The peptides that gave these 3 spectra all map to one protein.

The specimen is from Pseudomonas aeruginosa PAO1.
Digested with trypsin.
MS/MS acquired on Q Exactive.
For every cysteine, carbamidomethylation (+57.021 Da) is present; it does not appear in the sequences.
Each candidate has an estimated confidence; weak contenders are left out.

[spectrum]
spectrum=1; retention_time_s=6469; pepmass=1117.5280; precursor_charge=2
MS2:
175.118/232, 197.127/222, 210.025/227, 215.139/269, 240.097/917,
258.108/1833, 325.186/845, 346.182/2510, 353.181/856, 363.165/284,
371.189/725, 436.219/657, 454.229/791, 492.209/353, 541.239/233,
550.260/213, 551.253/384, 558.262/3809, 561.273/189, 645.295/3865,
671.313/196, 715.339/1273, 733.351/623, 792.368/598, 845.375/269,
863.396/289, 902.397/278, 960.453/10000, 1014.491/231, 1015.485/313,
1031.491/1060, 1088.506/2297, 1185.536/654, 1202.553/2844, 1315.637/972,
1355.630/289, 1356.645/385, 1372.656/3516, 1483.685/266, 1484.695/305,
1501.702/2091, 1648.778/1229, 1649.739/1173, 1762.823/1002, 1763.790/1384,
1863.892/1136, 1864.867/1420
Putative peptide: EQITNFEGLNGAPAFSPDGNR (prob. 99%)
Fragment assignments: 175.118 (y1), 346.182 (y3), 558.262 (y5), 645.295 (y6), 792.368 (y7), 863.396 (y8), 960.453 (y9), 1031.491 (y10), 1088.506 (y11), 1202.553 (y12), 1315.637 (y13), 1372.656 (y14), 1501.702 (y15), 1648.778 (y16), 1762.823 (y17), 258.108 (b2), 371.189 (b3), 733.351 (b6), 541.239 (y5-NH3), 1355.630 (y14-NH3), 1483.685 (y15-H2O), 240.097 (b2-H2O), 353.181 (b3-H2O), 454.229 (b4-H2O), 715.339 (b6-H2O), 845.375 (b7-NH3), 902.397 (b8-NH3), 1014.491 (b9-H2O), 197.127 (int. IT-H2O), 215.139 (int. IT), 363.165 (int. TNF), 492.209 (int. TNFE), 1356.645 (y14-NH3 iso1), 1484.695 (y15-H2O iso1)

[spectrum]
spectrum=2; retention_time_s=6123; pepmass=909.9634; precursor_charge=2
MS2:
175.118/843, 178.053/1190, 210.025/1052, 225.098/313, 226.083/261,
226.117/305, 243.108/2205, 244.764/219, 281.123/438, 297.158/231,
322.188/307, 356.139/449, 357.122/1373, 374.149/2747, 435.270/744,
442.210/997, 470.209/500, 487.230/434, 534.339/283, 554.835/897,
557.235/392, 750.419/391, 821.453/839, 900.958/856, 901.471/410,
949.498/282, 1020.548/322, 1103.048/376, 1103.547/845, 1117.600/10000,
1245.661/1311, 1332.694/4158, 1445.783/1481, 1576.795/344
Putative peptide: QNMISQPAQASEVIFR (prob. 99%)
Fragment assignments: 175.118 (y1), 322.188 (y2), 435.270 (y3), 534.339 (y4), 750.419 (y6), 821.453 (y7), 949.498 (y8), 1020.548 (y9), 1117.600 (y10), 1245.661 (y11), 1332.694 (y12), 1445.783 (y13), 1576.795 (y14), 243.108 (b2), 374.149 (b3), 487.230 (b4), 225.098 (b2-H2O), 226.083 (b2-NH3), 356.139 (b3-H2O), 357.122 (b3-NH3), 470.209 (b4-NH3), 557.235 (b5-NH3), 900.958 (p-H2O++), 226.117 (int. QP), 297.158 (int. QPA)

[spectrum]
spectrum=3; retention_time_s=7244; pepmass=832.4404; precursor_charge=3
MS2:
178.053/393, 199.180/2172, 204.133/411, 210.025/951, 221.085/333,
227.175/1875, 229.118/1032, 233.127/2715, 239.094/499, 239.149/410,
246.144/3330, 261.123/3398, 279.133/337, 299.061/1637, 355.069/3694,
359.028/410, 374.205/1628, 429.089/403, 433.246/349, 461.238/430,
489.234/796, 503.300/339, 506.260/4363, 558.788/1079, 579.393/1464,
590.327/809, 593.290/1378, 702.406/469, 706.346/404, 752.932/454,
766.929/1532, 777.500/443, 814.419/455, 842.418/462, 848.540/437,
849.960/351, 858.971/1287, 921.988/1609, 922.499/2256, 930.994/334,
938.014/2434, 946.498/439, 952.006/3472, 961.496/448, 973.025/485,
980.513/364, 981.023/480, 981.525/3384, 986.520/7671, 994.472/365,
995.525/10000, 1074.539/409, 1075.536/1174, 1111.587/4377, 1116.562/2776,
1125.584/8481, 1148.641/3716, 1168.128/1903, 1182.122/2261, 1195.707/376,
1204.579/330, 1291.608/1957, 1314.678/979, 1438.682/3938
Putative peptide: VRIPLPTAQGDVREPSWSPYLN (prob. 99%)
Fragment assignments: 246.144 (y2), 506.260 (y4), 593.290 (y5), 579.393 (b5), 777.500 (b7), 848.540 (b8), 1148.641 (b11), 702.406 (b13++), 766.929 (b14++), 858.971 (b16++), 952.006 (b17++), 995.525 (b18++), 1125.584 (b20++), 1182.122 (b21++), 229.118 (y2-NH3), 489.234 (y4-NH3), 239.149 (b2-NH3), 849.960 (b16-H2O++), 986.520 (b18-H2O++), 233.127 (int. PY-CO), 261.123 (int. PY), 374.205 (int. PYL), 461.238 (int. SPYL)

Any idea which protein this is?
Tol-Pal system protein TolB (tolB, P50601).

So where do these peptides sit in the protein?
QNMISQPAQASEVIFR (74-89), EQITNFEGLNGAPAFSPDGNR (236-256), VRIPLPTAQGDVREPSWSPYLN (411-432).

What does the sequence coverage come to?
Sequence coverage is 14% (59 of 432 residues).